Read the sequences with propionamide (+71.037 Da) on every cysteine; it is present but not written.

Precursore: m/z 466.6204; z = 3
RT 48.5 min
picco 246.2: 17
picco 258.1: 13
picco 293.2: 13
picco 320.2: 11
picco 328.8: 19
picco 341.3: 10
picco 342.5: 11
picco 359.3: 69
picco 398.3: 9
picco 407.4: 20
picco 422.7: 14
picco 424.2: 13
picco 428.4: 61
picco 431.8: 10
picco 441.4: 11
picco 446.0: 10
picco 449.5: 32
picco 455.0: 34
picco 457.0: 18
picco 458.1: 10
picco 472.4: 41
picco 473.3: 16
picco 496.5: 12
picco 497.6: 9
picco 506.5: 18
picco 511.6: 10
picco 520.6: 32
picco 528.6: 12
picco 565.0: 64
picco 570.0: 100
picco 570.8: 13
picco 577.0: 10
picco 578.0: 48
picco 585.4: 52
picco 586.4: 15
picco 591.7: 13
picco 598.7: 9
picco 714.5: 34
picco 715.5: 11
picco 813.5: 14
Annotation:
y2: 246.2
b5²⁺ or y5²⁺: 293.2
y3: 359.3
b7-H2O²⁺ or y7-H2O²⁺: 398.3
b7²⁺ or y7²⁺: 407.4
y11³⁺: 428.4
b8-H2O²⁺: 455.0
y8²⁺: 457.0
y4: 472.4
y4 13C: 473.3
b9²⁺: 520.6
b10²⁺: 577.0
y10²⁺: 578.0
y5: 585.4
y5 13C: 586.4
y6: 714.5
y6 13C: 715.5
y7 or b7: 813.5
Possible peptides:
1. DKNKVVELLLAR, 99%
Modifications: none
Elemental formula: C62H112N18O18
Theoretical neutral mass: 1396.8402 Da
Matched intensity: 55%
Bond coverage: 8 of 11
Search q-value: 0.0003
Precursor neutral mass: 1396.839 Da
Order taken from the database: N3-K4, A11-R12

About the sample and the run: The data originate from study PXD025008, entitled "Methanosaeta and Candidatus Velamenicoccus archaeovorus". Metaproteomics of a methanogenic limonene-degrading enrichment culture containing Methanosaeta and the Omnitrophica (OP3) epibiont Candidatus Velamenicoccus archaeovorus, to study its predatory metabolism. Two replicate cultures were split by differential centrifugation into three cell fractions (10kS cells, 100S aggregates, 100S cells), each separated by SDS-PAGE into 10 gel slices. Protease: trypsin. Mass spectrometer LTQ Orbitrap Velos, fragmentation CID. The fragment scans are low resolution (about ±0.5 m/z).